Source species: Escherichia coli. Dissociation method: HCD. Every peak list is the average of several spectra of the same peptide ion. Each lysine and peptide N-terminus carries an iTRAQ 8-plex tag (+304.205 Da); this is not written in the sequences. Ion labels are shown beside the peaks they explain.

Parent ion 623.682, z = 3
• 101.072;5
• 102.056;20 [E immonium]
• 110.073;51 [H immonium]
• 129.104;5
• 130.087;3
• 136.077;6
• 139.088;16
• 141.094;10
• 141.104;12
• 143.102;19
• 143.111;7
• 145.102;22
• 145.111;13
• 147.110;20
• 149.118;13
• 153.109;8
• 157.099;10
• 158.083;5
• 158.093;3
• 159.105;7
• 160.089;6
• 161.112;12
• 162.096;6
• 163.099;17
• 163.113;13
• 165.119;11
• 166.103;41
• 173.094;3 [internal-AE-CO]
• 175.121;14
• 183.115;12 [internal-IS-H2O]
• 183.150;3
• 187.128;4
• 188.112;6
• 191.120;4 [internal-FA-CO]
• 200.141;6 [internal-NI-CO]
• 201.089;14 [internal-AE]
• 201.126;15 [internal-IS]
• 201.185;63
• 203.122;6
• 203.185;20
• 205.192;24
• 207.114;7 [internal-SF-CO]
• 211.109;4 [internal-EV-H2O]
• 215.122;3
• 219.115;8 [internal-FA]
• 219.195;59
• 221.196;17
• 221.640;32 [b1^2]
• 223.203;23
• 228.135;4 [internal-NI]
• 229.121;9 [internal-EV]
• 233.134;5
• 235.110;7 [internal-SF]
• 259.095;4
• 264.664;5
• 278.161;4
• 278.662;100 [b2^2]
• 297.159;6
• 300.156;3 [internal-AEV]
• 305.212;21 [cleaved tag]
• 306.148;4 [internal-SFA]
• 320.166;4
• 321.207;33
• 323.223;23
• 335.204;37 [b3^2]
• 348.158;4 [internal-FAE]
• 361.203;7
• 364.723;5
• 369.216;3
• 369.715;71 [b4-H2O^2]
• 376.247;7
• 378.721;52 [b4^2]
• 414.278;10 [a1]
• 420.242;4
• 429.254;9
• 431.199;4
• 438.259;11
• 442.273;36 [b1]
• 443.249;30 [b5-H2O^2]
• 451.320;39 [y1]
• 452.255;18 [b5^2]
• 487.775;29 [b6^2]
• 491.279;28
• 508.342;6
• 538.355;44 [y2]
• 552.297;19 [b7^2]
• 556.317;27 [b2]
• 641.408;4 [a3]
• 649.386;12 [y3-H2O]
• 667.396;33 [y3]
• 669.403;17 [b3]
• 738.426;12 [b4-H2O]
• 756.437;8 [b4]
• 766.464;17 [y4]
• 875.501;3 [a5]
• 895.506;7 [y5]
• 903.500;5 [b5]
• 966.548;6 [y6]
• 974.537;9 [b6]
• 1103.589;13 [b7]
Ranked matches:
1. HNISFAEVESK | 99%
Molecular formula: C69[13C]14H133N21[15N]2O25
Calculated monoisotopic mass: 1868.0253 Da
Matched intensity: 56%
Bonds covered: 10 of 10
Species: Escherichia coli
Order not shown by the fragments: none